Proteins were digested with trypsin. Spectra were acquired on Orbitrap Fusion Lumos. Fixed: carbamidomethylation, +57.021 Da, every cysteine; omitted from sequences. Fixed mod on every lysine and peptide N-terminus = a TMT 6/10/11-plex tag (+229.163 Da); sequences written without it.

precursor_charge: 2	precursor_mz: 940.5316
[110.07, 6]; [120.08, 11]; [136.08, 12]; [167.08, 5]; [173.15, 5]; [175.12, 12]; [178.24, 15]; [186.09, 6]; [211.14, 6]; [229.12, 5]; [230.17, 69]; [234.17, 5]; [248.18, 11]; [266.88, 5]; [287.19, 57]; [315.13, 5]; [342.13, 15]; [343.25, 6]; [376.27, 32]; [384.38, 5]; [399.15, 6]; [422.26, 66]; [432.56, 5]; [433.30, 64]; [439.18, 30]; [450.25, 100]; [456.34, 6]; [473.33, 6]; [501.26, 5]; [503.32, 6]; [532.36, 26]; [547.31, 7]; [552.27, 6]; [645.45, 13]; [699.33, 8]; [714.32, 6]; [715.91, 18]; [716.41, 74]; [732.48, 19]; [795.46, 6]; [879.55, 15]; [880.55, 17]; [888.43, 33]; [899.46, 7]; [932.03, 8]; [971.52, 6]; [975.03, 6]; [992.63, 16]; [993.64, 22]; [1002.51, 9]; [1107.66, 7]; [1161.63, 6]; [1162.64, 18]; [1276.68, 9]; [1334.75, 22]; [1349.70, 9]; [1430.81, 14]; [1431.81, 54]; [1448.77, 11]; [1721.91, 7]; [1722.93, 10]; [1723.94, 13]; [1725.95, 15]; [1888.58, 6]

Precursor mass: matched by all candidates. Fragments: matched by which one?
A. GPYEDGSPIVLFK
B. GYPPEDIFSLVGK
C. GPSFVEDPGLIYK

B fits best. Matched b and y fragment ions: 4 for A, 14 for B and 2 for C.

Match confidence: 0.99
Labelled peaks:
* 450.25 = b2+
* 230.17 = tag ion
* 422.26 = a2+
* 433.30 = y2+
* 287.19 = b1+
* 888.43 = b6+
* 376.27 = y1+
* 439.18 = int(PPED)
* 532.36 = y3+
* 732.48 = y5+
* 715.91 = y11++
* 992.63 = y7+
* 342.13 = int(PED)
* 879.55 = y6+
* 1430.81 = y11+
* 645.45 = y4+
* 136.08 = imm. Y
* 120.08 = imm. F
* 699.33 = int(PPEDIF)
* 1107.66 = y8+
* 547.31 = b3+
* 552.27 = int(PPEDI)
* 229.12 = int(DI)